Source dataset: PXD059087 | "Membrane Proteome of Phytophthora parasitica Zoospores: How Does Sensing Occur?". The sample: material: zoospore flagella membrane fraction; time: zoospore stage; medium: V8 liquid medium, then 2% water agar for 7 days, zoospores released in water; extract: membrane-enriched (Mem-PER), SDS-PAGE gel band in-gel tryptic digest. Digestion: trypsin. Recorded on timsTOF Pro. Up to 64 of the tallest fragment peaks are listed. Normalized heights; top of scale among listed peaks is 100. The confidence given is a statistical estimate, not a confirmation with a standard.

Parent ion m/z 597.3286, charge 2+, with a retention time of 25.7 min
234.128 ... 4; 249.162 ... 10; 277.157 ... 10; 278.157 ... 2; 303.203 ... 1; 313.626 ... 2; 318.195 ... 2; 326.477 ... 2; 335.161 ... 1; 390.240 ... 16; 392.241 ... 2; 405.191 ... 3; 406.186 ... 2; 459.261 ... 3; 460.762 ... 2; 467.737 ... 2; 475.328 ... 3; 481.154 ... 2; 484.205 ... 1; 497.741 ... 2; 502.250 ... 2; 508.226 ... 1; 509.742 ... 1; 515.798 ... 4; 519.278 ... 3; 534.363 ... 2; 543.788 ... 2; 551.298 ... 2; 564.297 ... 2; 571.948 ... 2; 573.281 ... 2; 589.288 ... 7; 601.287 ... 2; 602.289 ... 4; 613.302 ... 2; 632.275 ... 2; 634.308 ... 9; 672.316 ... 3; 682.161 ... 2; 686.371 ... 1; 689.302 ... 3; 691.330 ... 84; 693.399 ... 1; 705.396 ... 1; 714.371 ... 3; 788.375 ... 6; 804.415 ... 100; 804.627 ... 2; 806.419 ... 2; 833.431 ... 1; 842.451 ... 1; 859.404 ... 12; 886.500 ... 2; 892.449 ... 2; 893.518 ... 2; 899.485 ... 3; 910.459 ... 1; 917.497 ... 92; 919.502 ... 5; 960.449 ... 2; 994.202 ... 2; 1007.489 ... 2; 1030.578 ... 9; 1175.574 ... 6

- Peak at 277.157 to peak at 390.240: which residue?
  The gap equals 113.083 and corresponds to leucine or isoleucine (L/I), which has a residue mass of 113.084.

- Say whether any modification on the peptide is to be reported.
  No, nothing to report.

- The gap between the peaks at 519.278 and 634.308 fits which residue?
  With a residue mass of 115.027, aspartate (D) matches the gap of 115.030.

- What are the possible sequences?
  1. YIIIGDSEVGK | near certain

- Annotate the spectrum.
  303.203 y3; 519.278 y5; 634.308 y6; 691.330 y7; 804.415 y8; 917.497 y9; 1030.578 y10; 515.798 y10 2+; 277.157 b2; 390.240 b3; 502.250 y5-NH3; 899.485 y9-H2O; 249.162 a2

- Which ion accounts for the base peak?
  Peak at m/z 804.415, assigned y8: the last 8 residues (IGDSEVGK), charge 1+.